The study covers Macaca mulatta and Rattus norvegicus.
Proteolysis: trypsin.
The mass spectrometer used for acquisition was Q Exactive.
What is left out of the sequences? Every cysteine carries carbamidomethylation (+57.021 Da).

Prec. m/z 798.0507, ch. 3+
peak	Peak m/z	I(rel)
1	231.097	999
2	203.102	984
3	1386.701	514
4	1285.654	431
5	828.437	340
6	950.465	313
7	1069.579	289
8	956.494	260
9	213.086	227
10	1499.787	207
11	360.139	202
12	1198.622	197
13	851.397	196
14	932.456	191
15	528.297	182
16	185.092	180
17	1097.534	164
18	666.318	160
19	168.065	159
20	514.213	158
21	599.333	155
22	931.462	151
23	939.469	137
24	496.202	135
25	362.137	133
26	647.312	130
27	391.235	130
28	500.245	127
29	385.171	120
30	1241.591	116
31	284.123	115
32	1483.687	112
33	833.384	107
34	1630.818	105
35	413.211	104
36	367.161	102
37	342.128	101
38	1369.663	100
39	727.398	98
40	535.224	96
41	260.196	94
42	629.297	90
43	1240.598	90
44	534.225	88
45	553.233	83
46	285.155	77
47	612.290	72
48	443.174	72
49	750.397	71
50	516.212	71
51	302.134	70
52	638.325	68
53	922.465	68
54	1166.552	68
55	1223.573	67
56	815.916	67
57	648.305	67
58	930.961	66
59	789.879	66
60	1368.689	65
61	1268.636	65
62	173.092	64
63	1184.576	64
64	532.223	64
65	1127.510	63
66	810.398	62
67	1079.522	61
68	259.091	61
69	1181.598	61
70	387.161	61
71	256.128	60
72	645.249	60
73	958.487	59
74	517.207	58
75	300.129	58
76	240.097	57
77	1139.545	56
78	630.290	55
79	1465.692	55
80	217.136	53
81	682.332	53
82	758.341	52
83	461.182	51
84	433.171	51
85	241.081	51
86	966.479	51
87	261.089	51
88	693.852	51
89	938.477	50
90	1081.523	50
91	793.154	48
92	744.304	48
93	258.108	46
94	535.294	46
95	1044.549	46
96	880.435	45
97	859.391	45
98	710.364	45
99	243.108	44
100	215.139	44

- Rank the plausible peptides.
  TEETATEMLTSELQTQAHMIK
P(correct): 99%

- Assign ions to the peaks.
  int. TA: 173.09
a2+: 203.10
b2-H2O+: 213.09
int. LT: 215.14
b2+: 231.10
int. EE-H2O: 241.08
int. EE: 259.09
y2+: 260.20
int. EM: 261.09
int. ETA-H2O: 284.12
int. ETA: 302.13
b3-H2O+: 342.13
b3+: 360.14
int. TEM: 362.14
y3+: 391.24
int. ATEM: 433.17
b4-H2O+: 443.17
b4+: 461.18
b5-H2O+: 514.21
y4+: 528.30
b5+: 532.22
y9++: 535.29
y5+: 599.33
y12++: 693.85
y6-NH3+: 710.36
b7-H2O+: 744.30
y13++: 750.40
y14++: 815.92
y7+: 828.44
y15++: 880.44
y16++: 930.96
y8-H2O+: 938.48
y8-NH3+: 939.47
y8+: 956.49
y17++: 966.48
y9+: 1069.58
y19++: 1081.52
y10-NH3+: 1181.60
y10+: 1198.62
y11-NH3+: 1268.64
y11+: 1285.65
y12-H2O+: 1368.69
y12-NH3+: 1369.66
y12+: 1386.70
y13+: 1499.79
y14+: 1630.82

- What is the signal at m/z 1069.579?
  m/z 1069.579 is assigned as y9+, that is, the last 9 residues (LQTQAHMIK), charge 1+.

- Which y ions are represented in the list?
  y2, y3, y4, y5, y7, y8, y9, y10, y11, y12, y13, y14, y15, y16, y17 and y19.

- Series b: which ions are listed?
  b2, b3, b4 and b5.

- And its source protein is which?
  A-kinase anchoring protein 12 (AKAP12, F7FKM0, Macaca mulatta), residues 1565 to 1585; the same sequence is also encoded elsewhere (other genes: 1).